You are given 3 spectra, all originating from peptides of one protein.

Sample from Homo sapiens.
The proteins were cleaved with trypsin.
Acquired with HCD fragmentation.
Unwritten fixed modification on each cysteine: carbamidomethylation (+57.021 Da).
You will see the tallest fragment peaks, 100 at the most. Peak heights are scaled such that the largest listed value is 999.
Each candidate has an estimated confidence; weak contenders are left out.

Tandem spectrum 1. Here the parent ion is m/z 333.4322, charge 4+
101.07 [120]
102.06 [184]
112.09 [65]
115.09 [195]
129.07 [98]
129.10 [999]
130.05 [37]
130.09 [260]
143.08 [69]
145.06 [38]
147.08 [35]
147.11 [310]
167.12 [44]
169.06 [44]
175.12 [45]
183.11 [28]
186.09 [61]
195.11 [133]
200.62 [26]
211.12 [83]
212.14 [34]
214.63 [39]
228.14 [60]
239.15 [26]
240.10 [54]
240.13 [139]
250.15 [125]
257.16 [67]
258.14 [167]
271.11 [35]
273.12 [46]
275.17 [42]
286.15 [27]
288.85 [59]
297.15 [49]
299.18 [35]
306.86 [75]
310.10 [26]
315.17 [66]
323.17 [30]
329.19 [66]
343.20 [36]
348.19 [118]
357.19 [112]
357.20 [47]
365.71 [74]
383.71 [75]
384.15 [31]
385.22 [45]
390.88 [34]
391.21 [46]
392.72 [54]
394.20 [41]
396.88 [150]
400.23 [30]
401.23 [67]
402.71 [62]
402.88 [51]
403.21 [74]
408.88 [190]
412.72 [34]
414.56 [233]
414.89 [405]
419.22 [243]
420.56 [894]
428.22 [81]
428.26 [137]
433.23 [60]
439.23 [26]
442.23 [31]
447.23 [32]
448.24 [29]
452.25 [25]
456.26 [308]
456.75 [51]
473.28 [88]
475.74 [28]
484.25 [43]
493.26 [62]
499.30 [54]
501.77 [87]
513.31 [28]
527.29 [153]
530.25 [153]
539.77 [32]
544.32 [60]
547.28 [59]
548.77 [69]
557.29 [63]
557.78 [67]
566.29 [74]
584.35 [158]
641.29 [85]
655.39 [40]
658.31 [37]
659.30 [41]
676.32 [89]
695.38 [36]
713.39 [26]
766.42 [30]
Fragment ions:
147.11	y1 +K
275.17	y2 +Q
419.22	y4 +SG
547.28	y5 +Q
676.32	y6 +E
402.71	y7++ +K
452.25	y8++ +V
396.88	y10+++ +RE
420.56	y11+++ +A
143.08	b2 +AA
299.18	b3 +R
428.22	b4 +E
527.29	b5 +V
655.39	b6 +K
392.72	b7++ +E
456.75	b8++ +Q
129.10	y1-H2O
130.09	y1-NH3
257.16	y2-H2O
258.14	y2-NH3
315.17	y3-NH3
530.25	y5-NH3
658.31	y6-H2O
659.30	y6-NH3
394.20	y7-NH3++
766.42	b7-H2O
383.71	b7-H2O++
448.24	b8-NH3++
115.09	a2
400.23	a4
499.30	a5
273.12	int. QSG
357.19	int. ARE
385.22	int. REV
456.26	int. AREV
513.31	int. REVK
101.07	immonium Q
102.06	immonium E
112.09	immonium R-NH3
Proposed peptides:
1. AAREVKEQSGQK [0.99]

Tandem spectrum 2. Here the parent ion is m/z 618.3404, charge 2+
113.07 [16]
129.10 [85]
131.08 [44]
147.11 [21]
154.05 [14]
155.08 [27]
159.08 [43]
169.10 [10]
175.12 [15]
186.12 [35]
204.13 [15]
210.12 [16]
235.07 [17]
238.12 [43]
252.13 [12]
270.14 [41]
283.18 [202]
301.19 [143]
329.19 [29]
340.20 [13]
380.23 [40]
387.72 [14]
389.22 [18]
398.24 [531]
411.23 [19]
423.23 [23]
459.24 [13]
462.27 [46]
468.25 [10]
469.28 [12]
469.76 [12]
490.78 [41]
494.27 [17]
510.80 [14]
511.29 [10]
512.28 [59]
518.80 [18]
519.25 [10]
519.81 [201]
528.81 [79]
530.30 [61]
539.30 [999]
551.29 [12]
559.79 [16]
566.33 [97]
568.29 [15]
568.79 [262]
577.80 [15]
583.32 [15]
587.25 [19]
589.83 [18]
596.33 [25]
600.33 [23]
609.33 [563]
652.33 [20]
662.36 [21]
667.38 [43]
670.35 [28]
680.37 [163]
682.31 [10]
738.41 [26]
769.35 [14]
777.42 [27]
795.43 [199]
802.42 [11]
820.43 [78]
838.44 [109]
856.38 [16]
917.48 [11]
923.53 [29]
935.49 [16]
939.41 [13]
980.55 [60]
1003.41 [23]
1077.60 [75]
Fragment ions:
147.11	y1 +K
204.13	y2 +G
301.19	y3 +P
398.24	y4 +P
469.28	y5 +A
566.33	y6 +P
667.38	y7 +T
738.41	y8 +A
795.43	y9 +G
923.53	y10 +K
462.27	y10++
980.55	y11 +G
490.78	y11++
1077.60	y12 +P
539.30	y12++
589.83	y13++ +T
159.08	b2 +GT
670.35	b8
838.44	b10 +PA
935.49	b11 +P
468.25	b11++
129.10	y1-H2O
186.12	y2-H2O
283.18	y3-H2O
380.23	y4-H2O
777.42	y9-H2O
389.22	y9-H2O++
530.30	y12-H2O++
238.12	b3-H2O
423.23	b5-H2O
551.29	b7-H2O
652.33	b8-H2O
820.43	b10-H2O
917.48	b11-H2O
459.24	b11-H2O++
131.08	a2
609.33	p-H2O++
155.08	int. PG
169.10	int. PA
252.13	int. PPG
270.14	int. ATP
340.20	int. PGKG
411.23	int. PGKGA
512.28	int. PGKGAT
Proposed peptides:
1. GTPGKGATPAPPGK [0.99]

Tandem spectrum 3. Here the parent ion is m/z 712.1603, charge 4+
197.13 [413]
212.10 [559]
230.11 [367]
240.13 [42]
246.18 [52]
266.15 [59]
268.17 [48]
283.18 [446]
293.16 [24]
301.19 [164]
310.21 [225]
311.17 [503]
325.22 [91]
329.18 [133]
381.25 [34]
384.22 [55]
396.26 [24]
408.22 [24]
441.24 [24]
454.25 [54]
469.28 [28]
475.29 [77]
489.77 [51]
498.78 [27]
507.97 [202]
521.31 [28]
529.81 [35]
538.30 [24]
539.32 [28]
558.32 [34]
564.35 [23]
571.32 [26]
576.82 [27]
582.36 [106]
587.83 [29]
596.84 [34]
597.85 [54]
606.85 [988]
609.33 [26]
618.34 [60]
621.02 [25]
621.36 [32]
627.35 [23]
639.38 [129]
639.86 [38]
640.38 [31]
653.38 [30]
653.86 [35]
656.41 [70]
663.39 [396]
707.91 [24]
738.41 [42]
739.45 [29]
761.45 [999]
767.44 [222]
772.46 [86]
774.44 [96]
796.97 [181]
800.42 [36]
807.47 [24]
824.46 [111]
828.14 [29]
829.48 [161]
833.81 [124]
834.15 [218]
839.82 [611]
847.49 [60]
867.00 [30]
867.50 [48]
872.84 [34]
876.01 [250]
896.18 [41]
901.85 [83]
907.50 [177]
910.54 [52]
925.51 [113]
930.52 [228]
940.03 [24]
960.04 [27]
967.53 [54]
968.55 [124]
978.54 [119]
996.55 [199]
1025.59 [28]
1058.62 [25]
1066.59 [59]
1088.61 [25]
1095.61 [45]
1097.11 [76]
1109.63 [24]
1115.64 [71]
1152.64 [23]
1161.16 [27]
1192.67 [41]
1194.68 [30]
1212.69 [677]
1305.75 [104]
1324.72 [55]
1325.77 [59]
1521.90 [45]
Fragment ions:
246.18	y2 +VK
475.29	y4 +TQ
772.46	y7 +PTV
829.48	y8 +G
930.52	y9 +T
1058.62	y10 +K
529.81	y10++
1115.64	y11 +G
558.32	y11++
1212.69	y12 +P
606.85	y12++
1325.77	y13 +L
663.39	y13++
1521.90	y15 +PV
761.45	y15++
507.97	y15+++
796.97	y16++ +A
847.49	y17++ +T
876.01	y18++ +G
940.03	y19++ +Q
968.55	y20++ +G
1097.11	y23++ +GSL
1161.16	y24++ +K
774.44	y24+++
807.47	y25+++ +V
839.82	y26+++ +P
872.84	y27+++ +V
901.85	y28+++ +S
230.11	b3 +AAS
329.18	b4 +V
910.54	b10
1095.61	b12 +GQ
1152.64	b13 +G
576.82	b13++
627.35	b14++ +T
1324.72	b15 +A
1194.68	y12-H2O
597.85	y12-H2O++
867.00	y18-H2O++
960.04	y20-NH3++
1088.61	y23-NH3++
212.10	b3-H2O
311.17	b4-H2O
408.22	b5-H2O
618.34	b14-H2O++
653.86	b15-H2O++
301.19	a4
707.91	p-NH3++++
197.13	int. VP
268.17	int. APV
283.18	int. PGK
310.21	int. PVL
325.22	int. PVK
381.25	int. APVL
384.22	int. PGKT
396.26	int. LPGK
441.24	int. PGKTG
469.28	int. PVKGS
538.30	int. PGKTGP
582.36	int. PVKGSL
867.50	y18-H2O++ isotope
Proposed peptides:
1. AASVPVKGSLGQGTAPVLPGKTGPTVTQVK [0.99]

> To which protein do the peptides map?
Treacle protein (TCOF1, Q13428).

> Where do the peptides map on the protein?
AAREVKEQSGQK (26-37), GTPGKGATPAPPGK (309-322), AASVPVKGSLGQGTAPVLPGKTGPTVTQVK (726-755).

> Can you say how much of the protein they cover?
A total of 56 of 1488 residues (4%).